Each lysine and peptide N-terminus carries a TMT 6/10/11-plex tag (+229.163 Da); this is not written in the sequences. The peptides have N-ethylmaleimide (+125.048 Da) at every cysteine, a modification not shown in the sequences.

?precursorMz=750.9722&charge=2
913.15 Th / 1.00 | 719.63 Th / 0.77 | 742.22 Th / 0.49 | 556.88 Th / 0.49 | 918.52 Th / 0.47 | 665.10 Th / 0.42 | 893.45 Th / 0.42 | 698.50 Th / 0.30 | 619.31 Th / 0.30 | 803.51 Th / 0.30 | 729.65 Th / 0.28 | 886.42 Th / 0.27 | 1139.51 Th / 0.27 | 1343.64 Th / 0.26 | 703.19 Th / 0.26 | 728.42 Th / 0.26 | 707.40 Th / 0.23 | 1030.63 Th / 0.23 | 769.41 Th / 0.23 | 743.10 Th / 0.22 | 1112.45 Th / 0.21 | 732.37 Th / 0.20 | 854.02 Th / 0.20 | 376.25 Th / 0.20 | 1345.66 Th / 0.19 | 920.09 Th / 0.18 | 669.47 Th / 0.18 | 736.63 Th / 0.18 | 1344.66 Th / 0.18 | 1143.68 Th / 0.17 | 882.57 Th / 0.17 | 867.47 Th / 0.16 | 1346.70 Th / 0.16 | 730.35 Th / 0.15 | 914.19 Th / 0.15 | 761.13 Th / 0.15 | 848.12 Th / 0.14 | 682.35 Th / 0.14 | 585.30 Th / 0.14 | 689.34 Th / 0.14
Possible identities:
1. QINIALGWK (confident)
Modifications: only the fixed ones
Formula: C65[13C]8H119N15[15N]2O16
Calculated monoisotopic mass: 1499.9230 Da
Intensity explained: 25%
Backbone bonds with an ion: 7 of 8
Measured neutral mass: 1499.930 Da
Order not fixed by the main ion series: G7-W8
Matched peaks: 376.25 (y1), 585.30 (b3), 619.31 (y3), 698.50 (b4), 732.37 (y4), 742.22 (prec-H2O^2), 769.41 (b5), 803.51 (y5), 882.57 (b6), 1030.63 (y7), 1143.68 (y8)

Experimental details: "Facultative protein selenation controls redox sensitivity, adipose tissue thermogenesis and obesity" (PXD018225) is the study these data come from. Origin (species): Mus musculus. Proteolysis was carried out with trypsin. Which instrument and fragmentation? LTQ Orbitrap Velos and CID. Fragment masses are of low resolution, good to about 0.5 m/z.